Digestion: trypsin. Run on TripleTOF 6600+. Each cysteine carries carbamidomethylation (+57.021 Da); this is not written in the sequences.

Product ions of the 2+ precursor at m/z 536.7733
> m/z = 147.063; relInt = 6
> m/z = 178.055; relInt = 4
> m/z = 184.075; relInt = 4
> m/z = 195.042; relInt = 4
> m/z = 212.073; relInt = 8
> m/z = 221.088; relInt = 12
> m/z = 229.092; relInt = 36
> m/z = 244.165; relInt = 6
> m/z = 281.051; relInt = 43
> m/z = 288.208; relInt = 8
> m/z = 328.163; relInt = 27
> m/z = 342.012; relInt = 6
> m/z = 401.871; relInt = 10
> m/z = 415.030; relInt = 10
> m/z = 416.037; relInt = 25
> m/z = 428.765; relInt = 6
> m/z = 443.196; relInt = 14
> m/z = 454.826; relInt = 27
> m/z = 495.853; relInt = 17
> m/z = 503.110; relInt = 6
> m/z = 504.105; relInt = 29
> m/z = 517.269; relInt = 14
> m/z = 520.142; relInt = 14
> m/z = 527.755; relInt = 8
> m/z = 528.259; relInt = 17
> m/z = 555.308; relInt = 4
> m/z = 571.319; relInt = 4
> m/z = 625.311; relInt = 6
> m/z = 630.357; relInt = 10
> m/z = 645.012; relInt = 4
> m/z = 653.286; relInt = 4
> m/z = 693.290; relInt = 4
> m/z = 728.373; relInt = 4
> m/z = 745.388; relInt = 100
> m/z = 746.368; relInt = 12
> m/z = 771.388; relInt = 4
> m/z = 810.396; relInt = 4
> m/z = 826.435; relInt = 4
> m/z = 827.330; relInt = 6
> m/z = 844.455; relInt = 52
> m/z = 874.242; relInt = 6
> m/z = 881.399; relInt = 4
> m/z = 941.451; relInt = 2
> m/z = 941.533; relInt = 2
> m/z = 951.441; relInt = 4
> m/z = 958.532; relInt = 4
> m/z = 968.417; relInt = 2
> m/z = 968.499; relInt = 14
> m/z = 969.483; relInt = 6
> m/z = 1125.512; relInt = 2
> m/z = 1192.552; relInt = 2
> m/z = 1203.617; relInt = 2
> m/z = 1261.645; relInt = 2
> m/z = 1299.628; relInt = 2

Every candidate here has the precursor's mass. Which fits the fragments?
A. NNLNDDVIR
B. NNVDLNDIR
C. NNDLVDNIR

NNVDLNDIR, listed as B.

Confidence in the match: very strong, 99%
Annotated peaks:
229.09 b2
288.21 y2
328.16 b3
443.20 b4
517.27 y4
528.26 precursor-NH3++
630.36 y5
653.29 b6-NH3
745.39 y6
826.44 y7-H2O
844.46 y7
881.40 b8-NH3
941.45 y8-NH3